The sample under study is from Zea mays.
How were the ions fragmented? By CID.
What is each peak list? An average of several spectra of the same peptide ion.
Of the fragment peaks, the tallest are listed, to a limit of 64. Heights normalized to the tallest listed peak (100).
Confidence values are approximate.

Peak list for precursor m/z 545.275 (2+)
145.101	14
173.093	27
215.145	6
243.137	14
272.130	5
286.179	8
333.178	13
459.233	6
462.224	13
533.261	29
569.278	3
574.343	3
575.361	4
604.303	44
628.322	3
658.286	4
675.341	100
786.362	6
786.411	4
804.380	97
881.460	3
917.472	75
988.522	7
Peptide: TALEAAAEADK [secure]
Mods: none
Peak labels: 145.101 = a2, 173.093 = b2, 215.145 = internal LE-CO, 243.137 = internal LE, 272.130 = internal EAA, 286.179 = b3, 333.178 = y3, 459.233 = y9 2+, 462.224 = y4, 533.261 = y5, 604.303 = y6, 628.322 = b7, 675.341 = y7, 786.362 = y8-H2O, 804.380 = y8, 917.472 = y9, 988.522 = y10